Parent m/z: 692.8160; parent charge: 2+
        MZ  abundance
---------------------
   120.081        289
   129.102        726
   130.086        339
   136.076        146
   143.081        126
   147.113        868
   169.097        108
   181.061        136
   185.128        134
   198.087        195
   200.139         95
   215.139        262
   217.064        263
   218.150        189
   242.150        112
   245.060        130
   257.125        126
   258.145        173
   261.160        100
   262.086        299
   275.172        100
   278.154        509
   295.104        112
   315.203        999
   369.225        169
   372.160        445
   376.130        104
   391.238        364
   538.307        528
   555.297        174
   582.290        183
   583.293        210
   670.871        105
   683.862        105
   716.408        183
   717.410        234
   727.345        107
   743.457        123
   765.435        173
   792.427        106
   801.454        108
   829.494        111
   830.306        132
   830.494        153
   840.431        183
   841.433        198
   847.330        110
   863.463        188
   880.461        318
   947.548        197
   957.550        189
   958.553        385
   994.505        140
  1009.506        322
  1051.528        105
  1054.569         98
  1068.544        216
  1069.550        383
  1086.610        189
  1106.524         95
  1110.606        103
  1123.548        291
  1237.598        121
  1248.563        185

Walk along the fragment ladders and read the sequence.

In neutral form, the 2+ precursor at m/z 692.8160 has a mass of 1383.617 Da.

Reading from the C-terminal end, the y series starts at water plus a proton (19.018):
y1 147.113: +128.095 = K
y2 278.154: +131.041 = M
y3 391.238: +113.084 = L/I
y4 538.307: +147.069 = F
y6 765.435: +227.128 = maybe A + R, or L/I + N, or Q + V; order not shown
y7 880.461: +115.026 = D
y8 1009.506: +129.045 = E
y9 1123.548: +114.042 = N
y10 1237.598: +114.050 = N
Remainder from the last y ion to MH+: 147.03 = M(+15.99)

We read the b series from the N-terminus, starting from a proton (1.007):
b2 262.086: +261.079 = maybe C(+57.02) + T, or M(+15.99) + N; order not shown
b3 376.130: +114.044 = N
b 847.330: +471.200 = residues left unassigned

These singly charged ions give only part of the sequence: M(ox)NNED[227.128 Da]FLMK. Mass does not tell L from I, so L stands for either.

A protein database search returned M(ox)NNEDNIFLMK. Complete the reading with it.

227.128: NI, 227.127 by calculation
Whole peptide: calculated 1383.616 Da, measured 1383.617.

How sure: high, 99%
Explained peaks: 147.11 (y1), 129.10 (y1-H2O), 538.31 (y4), 278.15 (y2), 391.24 (y3), 130.09 (y1-NH3), 1009.51 (y8), 880.46 (y7), 262.09 (b2), 1123.55 (y9), 120.08 (immonium F), 198.09 (b2-CH4SO), 765.44 (y6), 830.31 (b7-NH3), 245.06 (b2-NH3), 1237.60 (y10), 847.33 (b7), 376.13 (b3), 1106.52 (y9-NH3)